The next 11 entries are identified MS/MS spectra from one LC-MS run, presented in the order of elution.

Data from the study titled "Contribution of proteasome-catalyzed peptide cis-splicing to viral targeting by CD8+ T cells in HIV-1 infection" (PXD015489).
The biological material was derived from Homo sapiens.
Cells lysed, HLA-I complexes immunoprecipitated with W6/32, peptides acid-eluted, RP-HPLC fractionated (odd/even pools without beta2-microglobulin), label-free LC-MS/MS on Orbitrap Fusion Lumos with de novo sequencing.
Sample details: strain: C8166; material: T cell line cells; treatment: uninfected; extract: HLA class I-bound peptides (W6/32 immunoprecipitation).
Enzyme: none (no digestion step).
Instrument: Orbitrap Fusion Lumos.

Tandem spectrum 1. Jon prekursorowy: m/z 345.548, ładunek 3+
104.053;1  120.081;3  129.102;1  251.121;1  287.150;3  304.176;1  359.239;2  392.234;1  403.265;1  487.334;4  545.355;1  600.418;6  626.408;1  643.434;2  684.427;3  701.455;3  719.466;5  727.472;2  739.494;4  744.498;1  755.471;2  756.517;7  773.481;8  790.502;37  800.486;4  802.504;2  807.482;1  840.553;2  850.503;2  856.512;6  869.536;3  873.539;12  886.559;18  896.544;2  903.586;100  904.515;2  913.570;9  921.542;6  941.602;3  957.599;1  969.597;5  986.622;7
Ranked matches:
1. MFRIKRAL (confidence 0.99)
PTMs: none; Theoretical neutral mass: 1033.6219 Da; Bonds covered: 5 of 7
Annotation: 903.586 -> y7, 886.559 -> y7-NH3, 756.517 -> y6, 600.418 -> y5, 739.494 -> y6-NH3, 487.334 -> y4, 120.081 -> immonium F, 359.239 -> y3, 104.053 -> immonium M, 304.176 -> internal FR, 251.121 -> a2, 545.355 -> internal FRIK

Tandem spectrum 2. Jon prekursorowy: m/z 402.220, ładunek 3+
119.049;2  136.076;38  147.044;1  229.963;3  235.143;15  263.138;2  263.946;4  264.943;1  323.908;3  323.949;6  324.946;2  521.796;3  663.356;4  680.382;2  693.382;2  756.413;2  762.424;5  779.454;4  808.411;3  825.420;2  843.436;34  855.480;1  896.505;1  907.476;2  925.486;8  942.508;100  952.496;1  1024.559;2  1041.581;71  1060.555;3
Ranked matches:
1. YVYVRRYSV (confidence 0.99)
PTMs: none; Theoretical neutral mass: 1203.6400 Da; Bonds covered: 4 of 8
Annotation: 942.508 -> y7, 1041.581 -> y8, 136.076 -> immonium Y, 235.143 -> a2, 925.486 -> y7-NH3, 762.424 -> y6-NH3, 663.356 -> b5-H2O, 779.454 -> y6, 263.138 -> b2, 680.382 -> y5, 1024.559 -> y8-NH3

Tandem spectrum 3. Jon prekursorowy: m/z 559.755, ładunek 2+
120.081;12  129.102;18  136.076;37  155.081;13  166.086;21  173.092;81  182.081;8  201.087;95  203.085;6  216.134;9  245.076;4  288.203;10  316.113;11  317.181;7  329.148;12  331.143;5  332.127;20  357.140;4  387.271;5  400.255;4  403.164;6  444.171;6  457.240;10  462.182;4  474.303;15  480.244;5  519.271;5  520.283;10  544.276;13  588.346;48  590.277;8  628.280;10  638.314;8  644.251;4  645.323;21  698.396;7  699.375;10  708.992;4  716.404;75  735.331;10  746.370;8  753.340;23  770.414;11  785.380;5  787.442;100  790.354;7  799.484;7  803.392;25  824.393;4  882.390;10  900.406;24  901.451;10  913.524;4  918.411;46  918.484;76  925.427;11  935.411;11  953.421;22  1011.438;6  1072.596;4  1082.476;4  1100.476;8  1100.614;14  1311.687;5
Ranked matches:
1. AEDGTTSKYF (confidence 0.99)
PTMs: none; Theoretical neutral mass: 1117.4928 Da; Bonds covered: 8 of 9
Annotation: 201.087 -> b2, 173.092 -> a2, 918.411 -> y8, 136.076 -> immonium Y, 803.392 -> y7, 900.406 -> y8-H2O, 953.421 -> b9, 166.086 -> y1, 645.323 -> y5, 544.276 -> y4, 329.148 -> y2, 120.081 -> immonium F, 925.427 -> a9, 316.113 -> b3, 935.411 -> b9-H2O, 457.240 -> y3, 216.134 -> internal SK, 746.370 -> y6, 790.354 -> b8, 317.181 -> internal TSK, 480.244 -> internal TSKY, 785.380 -> y7-H2O, 245.076 -> internal ED, 644.251 -> b7-H2O

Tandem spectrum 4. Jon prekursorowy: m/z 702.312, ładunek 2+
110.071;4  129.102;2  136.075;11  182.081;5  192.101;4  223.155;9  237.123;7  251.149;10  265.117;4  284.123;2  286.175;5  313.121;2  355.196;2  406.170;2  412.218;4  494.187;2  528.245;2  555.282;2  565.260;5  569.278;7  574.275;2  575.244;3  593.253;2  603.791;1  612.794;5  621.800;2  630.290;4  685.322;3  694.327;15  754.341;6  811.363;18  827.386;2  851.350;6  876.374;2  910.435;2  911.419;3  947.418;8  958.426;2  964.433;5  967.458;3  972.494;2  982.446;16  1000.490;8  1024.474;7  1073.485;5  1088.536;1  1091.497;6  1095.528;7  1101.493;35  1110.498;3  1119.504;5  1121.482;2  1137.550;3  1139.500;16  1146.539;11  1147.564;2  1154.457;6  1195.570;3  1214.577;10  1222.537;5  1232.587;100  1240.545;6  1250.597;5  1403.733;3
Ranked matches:
1. YTDGGVGPEKSMY (confidence 0.99)
PTMs: none; Theoretical neutral mass: 1402.6075 Da; Bonds covered: 10 of 12
Annotation: 811.363 -> y7, 1139.500 -> y11, 136.075 -> immonium Y, 237.123 -> a2, 1024.474 -> y10, 1091.497 -> b11, 754.341 -> y6, 1240.545 -> y12, 182.081 -> y1, 1222.537 -> b12, 565.260 -> a6, 1073.485 -> b11-H2O, 265.117 -> b2, 412.218 -> internal GPEK, 967.458 -> y9, 575.244 -> b6-H2O, 910.435 -> y8, 528.245 -> y4, 355.196 -> internal PEK, 876.374 -> b9, 313.121 -> y2, 284.123 -> internal GPE, 1121.482 -> y11-H2O, 593.253 -> b6, 494.187 -> b5

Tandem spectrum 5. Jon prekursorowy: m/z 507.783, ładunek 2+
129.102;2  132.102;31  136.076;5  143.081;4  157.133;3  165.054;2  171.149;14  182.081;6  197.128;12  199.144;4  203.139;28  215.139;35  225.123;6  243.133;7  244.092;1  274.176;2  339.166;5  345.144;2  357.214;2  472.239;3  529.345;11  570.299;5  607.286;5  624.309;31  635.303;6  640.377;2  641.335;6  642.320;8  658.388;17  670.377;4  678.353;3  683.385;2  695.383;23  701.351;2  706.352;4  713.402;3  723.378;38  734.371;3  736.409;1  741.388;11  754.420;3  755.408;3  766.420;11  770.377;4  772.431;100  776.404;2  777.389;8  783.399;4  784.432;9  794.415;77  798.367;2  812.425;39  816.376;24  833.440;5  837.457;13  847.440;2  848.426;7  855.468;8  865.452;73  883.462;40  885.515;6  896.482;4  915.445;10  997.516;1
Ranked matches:
1. ELNERVAAL (confidence 0.99)
PTMs: none; Theoretical neutral mass: 1013.5506 Da; Bonds covered: 8 of 8
Annotation: 772.431 -> y7, 794.415 -> b7-H2O, 865.452 -> b8-H2O, 883.462 -> b8, 812.425 -> b7, 723.378 -> b6-H2O, 215.139 -> a2, 624.309 -> b5-H2O, 132.102 -> y1, 203.139 -> y2, 658.388 -> y6, 741.388 -> b6, 529.345 -> y5, 784.432 -> a7, 642.320 -> b5, 855.468 -> a8, 243.133 -> b2, 225.123 -> b2-H2O, 885.515 -> y8, 339.166 -> b3-H2O, 143.081 -> internal AA, 754.420 -> y7-H2O, 755.408 -> y7-NH3, 274.176 -> y3, 640.377 -> y6-H2O, 244.092 -> internal NE
Looks chimeric with: VVDKIDYY/2 at m/z 507.76, with 182.081 -> y1, 199.144 -> b2, 345.144 -> y2, 670.377 -> b6, 701.351 -> y5, 816.376 -> y6, 833.440 -> b7, 915.445 -> y7

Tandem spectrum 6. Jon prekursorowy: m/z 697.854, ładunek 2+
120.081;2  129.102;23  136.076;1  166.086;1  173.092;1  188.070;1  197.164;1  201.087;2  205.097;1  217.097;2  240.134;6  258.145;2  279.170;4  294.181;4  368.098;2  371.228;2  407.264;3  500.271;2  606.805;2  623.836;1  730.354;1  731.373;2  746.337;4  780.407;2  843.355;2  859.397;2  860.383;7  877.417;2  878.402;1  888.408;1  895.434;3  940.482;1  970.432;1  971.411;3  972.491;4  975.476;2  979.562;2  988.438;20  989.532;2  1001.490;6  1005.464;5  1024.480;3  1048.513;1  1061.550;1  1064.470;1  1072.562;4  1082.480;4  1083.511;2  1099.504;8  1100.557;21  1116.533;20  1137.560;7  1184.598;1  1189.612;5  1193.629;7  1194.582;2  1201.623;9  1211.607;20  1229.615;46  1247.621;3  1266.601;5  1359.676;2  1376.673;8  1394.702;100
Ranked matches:
1. KELEDMNQKLF (confidence 0.99)
PTMs: none; Theoretical neutral mass: 1393.6912 Da; Bonds covered: 10 of 10
Annotation: 1394.702 -> precursor, 1229.615 -> b10, 1116.533 -> b9, 1211.607 -> b10-H2O, 988.438 -> b8, 1201.623 -> a10, 1099.504 -> b9-NH3, 1137.560 -> y9, 860.383 -> b7, 240.134 -> b2-H2O, 1266.601 -> y10, 279.170 -> y2, 746.337 -> b6, 895.434 -> y7, 971.411 -> b8-NH3, 1024.480 -> y8, 407.264 -> y3, 500.271 -> b4, 780.407 -> y6, 371.228 -> b3, 843.355 -> b7-NH3, 120.081 -> immonium F, 877.417 -> y7-H2O, 258.145 -> b2, 606.805 -> b10-NH3++, 970.432 -> b8-H2O, 878.402 -> y7-NH3, 166.086 -> y1

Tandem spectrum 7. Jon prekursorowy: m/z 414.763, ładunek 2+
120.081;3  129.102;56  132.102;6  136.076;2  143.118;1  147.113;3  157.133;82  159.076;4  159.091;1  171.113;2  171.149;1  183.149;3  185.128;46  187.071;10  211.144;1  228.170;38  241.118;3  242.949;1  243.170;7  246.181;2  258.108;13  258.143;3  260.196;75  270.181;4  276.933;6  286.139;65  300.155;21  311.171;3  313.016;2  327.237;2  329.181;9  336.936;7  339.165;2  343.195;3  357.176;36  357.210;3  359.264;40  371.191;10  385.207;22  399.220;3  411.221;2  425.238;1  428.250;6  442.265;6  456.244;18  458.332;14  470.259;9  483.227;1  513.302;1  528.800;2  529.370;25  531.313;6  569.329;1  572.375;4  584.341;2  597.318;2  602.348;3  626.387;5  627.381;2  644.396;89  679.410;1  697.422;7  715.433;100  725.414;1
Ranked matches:
1. LADAVVKI (confidence 0.99)
PTMs: none; Theoretical neutral mass: 827.5117 Da; Bonds covered: 7 of 7
Annotation: 715.433 -> y7, 644.396 -> y6, 157.133 -> a2, 260.196 -> y2, 286.139 -> internal DAV, 185.128 -> b2, 359.264 -> y3, 228.170 -> internal VK, 357.176 -> internal ADAV, 529.370 -> y5, 385.207 -> internal DAVV, 300.155 -> b3, 458.332 -> y4, 258.108 -> internal ADA, 371.191 -> b4, 187.071 -> internal AD, 470.259 -> b5, 697.422 -> b7, 243.170 -> y2-NH3, 442.265 -> a5, 132.102 -> y1, 626.387 -> y6-H2O, 159.076 -> internal AD-CO, 270.181 -> internal AVV, 343.195 -> a4, 171.113 -> internal AV, 327.237 -> internal VVK, 569.329 -> b6, 143.118 -> internal AV-CO, 679.410 -> b7-H2O

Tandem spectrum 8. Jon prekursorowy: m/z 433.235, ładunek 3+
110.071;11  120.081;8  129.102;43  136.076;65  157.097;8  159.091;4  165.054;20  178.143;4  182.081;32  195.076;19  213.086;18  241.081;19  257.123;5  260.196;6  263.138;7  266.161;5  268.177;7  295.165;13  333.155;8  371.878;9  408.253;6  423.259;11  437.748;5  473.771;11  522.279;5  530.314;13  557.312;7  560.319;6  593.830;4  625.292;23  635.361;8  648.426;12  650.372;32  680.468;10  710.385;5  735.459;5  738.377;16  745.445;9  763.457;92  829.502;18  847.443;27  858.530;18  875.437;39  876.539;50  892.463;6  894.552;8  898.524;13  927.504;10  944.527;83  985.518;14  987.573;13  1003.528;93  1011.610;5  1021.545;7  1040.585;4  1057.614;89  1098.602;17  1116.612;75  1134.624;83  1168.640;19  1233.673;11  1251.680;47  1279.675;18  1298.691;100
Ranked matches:
1. [Gln->pyro-Glu]-QELDRLHKLY (confidence 0.99)
PTMs: cyclisation to pyroglutamate on the N-terminus; Theoretical neutral mass: 1296.6826 Da; Bonds covered: 9 of 9
Annotation: 1003.528 -> b8, 1057.614 -> y8, 944.527 -> y7, 1116.612 -> b9, 136.076 -> immonium Y, 875.437 -> b7, 182.081 -> y1, 847.443 -> a7, 625.292 -> b5, 1168.640 -> y9-H2O, 241.081 -> b2, 213.086 -> a2, 829.502 -> y6, 1098.602 -> b9-H2O, 738.377 -> b6, 985.518 -> b8-H2O, 295.165 -> y2, 423.259 -> y3, 110.071 -> immonium H, 927.504 -> y7-NH3, 560.319 -> y4, 522.279 -> internal DRLH, 266.161 -> internal HK, 710.385 -> a6, 593.830 -> y9++, 1040.585 -> y8-NH3

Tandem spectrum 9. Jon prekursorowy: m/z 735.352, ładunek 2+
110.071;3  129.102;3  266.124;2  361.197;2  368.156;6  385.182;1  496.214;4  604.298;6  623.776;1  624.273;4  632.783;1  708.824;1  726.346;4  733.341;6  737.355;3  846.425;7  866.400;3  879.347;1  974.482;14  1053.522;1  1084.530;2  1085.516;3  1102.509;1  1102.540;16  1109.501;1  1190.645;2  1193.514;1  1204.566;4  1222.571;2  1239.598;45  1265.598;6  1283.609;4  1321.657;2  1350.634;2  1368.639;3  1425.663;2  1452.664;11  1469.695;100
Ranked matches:
1. TEHQQLEGWRW (confidence 0.99)
PTMs: none; Theoretical neutral mass: 1468.6848 Da; Bonds covered: 9 of 10
Annotation: 1469.695 -> precursor, 1239.598 -> y9, 1102.540 -> y8, 974.482 -> y7, 846.425 -> y6, 1265.598 -> b10, 604.298 -> y4, 368.156 -> b3, 733.341 -> y5, 726.346 -> precursor-H2O++, 624.273 -> b5, 496.214 -> b4, 866.400 -> b7, 110.071 -> immonium H, 1085.516 -> y8-NH3, 1368.639 -> y10, 737.355 -> b6, 266.124 -> internal HQ, 1222.571 -> y9-NH3, 1084.530 -> y8-H2O, 361.197 -> y2, 1350.634 -> y10-H2O, 1109.501 -> b9

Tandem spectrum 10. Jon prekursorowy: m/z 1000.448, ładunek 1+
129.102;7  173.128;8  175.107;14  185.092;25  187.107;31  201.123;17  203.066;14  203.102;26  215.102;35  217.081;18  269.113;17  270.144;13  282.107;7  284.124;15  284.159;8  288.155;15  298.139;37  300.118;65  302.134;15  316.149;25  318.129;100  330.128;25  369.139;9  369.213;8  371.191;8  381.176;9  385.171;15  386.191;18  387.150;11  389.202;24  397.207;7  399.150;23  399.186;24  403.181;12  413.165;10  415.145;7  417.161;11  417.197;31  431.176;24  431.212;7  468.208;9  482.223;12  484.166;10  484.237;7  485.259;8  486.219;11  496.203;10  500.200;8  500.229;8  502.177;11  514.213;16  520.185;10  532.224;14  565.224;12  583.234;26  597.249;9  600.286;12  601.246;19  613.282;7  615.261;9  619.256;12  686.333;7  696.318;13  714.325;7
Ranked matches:
1. TTDVDSLSY (confidence 0.99)
PTMs: none; Theoretical neutral mass: 999.4397 Da; Bonds covered: 6 of 8
Annotation: 318.129 -> b3, 298.139 -> internal TDV-H2O, 417.197 -> b4, 203.102 -> b2, 330.128 -> internal DVD, 316.149 -> internal TDV, 431.176 -> internal TDVD, 399.186 -> b4-H2O, 389.202 -> a4, 601.246 -> b6-H2O, 269.113 -> y2, 514.213 -> b5-H2O, 284.124 -> internal VDS-H2O, 302.134 -> internal VDS, 288.155 -> internal SLS, 532.224 -> b5, 175.107 -> a2, 270.144 -> internal SLS-H2O, 403.181 -> internal DSLS, 619.256 -> b6, 417.161 -> internal DVDS, 714.325 -> b7-H2O

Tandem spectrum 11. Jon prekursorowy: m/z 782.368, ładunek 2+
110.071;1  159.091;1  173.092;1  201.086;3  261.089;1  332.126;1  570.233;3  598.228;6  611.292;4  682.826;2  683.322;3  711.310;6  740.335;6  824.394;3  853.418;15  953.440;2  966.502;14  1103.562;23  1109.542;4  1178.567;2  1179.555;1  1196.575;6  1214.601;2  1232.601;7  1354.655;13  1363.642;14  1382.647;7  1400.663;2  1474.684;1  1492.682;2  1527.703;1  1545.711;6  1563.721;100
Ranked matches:
1. AEMEHLLERSWY (confidence 0.99)
PTMs: none; Theoretical neutral mass: 1562.7188 Da; Bonds covered: 11 of 11
Annotation: 1563.721 -> precursor, 1103.562 -> y8, 853.418 -> y6, 966.502 -> y7, 1363.642 -> y10, 1354.655 -> a11, 1232.601 -> y9, 1382.647 -> b11, 1196.575 -> b10, 711.310 -> b6, 598.228 -> b5, 740.335 -> y5, 1109.542 -> b9, 611.292 -> y4, 570.233 -> a5, 683.322 -> b11-H2O++ M+1, 201.086 -> b2, 824.394 -> b7, 1178.567 -> b10-H2O, 1492.682 -> y11, 953.440 -> b8, 682.826 -> b11-H2O++, 1214.601 -> y9-H2O, 173.092 -> a2, 110.071 -> immonium H, 159.091 -> immonium W, 261.089 -> internal EM, 1474.684 -> y11-H2O, 332.126 -> b3